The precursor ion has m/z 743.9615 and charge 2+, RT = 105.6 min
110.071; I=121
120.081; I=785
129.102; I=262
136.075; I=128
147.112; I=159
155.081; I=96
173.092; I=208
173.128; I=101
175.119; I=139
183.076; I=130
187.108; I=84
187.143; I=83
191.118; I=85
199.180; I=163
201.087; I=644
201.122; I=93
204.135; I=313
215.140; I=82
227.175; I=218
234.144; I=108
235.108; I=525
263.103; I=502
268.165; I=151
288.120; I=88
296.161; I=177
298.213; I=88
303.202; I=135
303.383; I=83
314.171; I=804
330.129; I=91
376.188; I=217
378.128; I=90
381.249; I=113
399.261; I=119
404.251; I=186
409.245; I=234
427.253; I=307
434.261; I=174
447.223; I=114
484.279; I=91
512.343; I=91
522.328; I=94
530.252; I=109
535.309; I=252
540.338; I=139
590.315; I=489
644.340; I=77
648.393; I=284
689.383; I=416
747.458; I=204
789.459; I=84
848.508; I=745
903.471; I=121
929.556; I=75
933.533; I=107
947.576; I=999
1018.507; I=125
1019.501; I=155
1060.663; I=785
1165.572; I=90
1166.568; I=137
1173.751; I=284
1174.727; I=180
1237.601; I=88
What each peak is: y1-H2O (129.102), y1 (147.112), a2 (173.092), internal-VT-CO (173.128), b2-H2O (183.076), internal-LT-CO (187.143), internal-LL-CO (199.180), b2 (201.087), internal-VT (201.122), internal-LT (215.140), internal-LL (227.175), y2 (234.144), b3-H2O (296.161), internal-ALL (298.213), b3 (314.171), a4 (399.261), b4-H2O (409.245), b4 (427.253), y4 (434.261), a5 (512.343), b5-H2O (522.328), y5 (535.309), b5 (540.338), y6 (648.393), y7 (747.458), y8 (848.508), y9-H2O (929.556), y9 (947.576), y10 (1060.663), y11 (1173.751)
Peptide: EALLLVTVLTSLSK
Est. probability: 0.99
Runners-up: none
Molecular formula: C68H123N15O21; Precursor error: +4.5 ppm; Cleavages seen: 11 of 13; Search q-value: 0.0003; Neutral mass: 1485.908 Da

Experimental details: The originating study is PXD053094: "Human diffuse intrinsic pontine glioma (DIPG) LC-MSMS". Organism of origin: Homo sapiens. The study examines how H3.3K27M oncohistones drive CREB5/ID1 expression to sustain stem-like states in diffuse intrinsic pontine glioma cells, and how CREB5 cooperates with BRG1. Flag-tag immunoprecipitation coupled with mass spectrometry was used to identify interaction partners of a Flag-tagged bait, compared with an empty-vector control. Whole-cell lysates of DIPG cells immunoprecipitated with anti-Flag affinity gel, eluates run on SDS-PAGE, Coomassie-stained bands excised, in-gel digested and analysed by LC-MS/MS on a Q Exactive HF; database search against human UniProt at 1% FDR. Sample conditions: material: anti-Flag immunoprecipitate from whole-cell lysate; extract: Flag affinity pull-down, SDS-PAGE gel bands. Digest: trypsin. Precursors were fragmented using HCD; instrument: Q Exactive HF.